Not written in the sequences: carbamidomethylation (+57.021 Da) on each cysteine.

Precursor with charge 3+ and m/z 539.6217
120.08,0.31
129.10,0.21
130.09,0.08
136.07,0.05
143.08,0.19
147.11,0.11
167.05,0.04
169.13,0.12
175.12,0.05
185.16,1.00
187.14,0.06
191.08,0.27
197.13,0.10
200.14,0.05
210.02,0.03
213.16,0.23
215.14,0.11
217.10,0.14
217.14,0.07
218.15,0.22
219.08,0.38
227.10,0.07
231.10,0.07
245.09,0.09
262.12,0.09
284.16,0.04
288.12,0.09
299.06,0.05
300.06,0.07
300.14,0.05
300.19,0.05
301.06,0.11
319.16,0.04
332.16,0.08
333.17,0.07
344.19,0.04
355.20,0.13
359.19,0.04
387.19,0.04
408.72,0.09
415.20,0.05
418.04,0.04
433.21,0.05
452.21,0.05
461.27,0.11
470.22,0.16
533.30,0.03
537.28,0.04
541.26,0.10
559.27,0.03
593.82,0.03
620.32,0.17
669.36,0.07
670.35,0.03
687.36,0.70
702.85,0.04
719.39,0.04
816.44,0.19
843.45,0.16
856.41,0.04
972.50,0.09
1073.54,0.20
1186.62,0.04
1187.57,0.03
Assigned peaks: 129.10 y1-H2O; 130.09 y1-NH3; 147.11 y1; 169.13 int. VP-CO; 185.16 a2; 187.14 int. IT-CO; 191.08 int. SM-CO; 197.13 int. VP; 200.14 y2-H2O; 213.16 b2; 215.14 int. IT; 218.15 y2; 219.08 int. SM; 227.10 int. PE; 231.10 int. TE; 288.12 int. TEG; 300.19 b3; 332.16 int. SMI; 333.17 y3; 344.19 y6^2; 355.20 int. PEK; 387.19 int. TEGV; 433.21 int. SMIT; 461.27 y4; 470.22 int. PEKD; 537.28 y10^2; 541.26 int. PEKDA; 593.82 y11^2; 669.36 y6-H2O; 687.36 y6; 702.85 y13^2; 843.45 y8; 972.50 y9; 1073.54 y10; 1186.62 y11
Best candidate: LVSMITEGVPEKDAK
Confidence: 0.99
PTMs: none
Matched intensity: 70%
Bonds covered: 11 of 14
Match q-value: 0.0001

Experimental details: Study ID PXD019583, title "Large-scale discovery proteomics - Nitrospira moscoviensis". The analysed material came from Nitrospira moscoviensis. Conditions of this sample: run type: fraction series; strain: M-1; genome: NZ_CP011801.1; material: cells; medium: NOB mineral salts medium with nitrite; setting: membrane bioreactor, steady state; extract: soluble protein fraction, high pH reversed-phase fractionated; fraction: high pH fraction 4. enzyme=trypsin. Spectrometer: Q Exactive.